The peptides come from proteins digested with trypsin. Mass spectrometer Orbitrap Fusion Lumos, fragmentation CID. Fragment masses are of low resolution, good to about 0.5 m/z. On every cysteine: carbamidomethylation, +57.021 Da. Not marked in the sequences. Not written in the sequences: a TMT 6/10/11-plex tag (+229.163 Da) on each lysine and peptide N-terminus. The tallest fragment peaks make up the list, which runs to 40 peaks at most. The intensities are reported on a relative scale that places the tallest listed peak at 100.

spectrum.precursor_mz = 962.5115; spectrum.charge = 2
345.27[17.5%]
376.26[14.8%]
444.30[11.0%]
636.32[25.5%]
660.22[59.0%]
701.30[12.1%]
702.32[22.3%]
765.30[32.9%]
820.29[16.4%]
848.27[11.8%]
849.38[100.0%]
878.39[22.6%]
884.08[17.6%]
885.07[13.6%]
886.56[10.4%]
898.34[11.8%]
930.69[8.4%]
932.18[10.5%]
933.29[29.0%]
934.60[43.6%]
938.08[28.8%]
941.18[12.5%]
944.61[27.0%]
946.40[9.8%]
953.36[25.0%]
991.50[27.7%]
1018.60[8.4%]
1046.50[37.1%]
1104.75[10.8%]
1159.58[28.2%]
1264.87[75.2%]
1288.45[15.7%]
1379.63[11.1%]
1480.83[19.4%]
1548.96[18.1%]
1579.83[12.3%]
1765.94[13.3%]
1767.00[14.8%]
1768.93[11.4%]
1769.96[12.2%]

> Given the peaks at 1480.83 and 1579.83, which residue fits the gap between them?
The difference is 99.00, which corresponds to valine (V), residue mass 99.07.

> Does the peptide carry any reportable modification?
No, nothing to report.

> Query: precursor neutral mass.
The calculation (m/z − 1.00728) × 2 returns 1923.008 Da.

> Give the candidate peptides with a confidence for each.
#1 DVTDCLLIEMEK (confidence 99%)

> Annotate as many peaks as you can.
1264.87 y_8 | 660.22 b_4 | 1046.50 b_7 | 765.30 y_4 | 933.29 b_6 | 1159.58 b_8 | 991.50 y_6 | 636.32 y_3 | 953.36 precursor-H2O++ | 878.39 y_5 | 1480.83 y_10 | 345.27 b_1 | 820.29 b_5 | 1288.45 b_9 | 376.26 y_1 | 1579.83 y_11 | 1379.63 y_9 | 444.30 b_2 | 1104.75 y_7 | 1018.60 a_7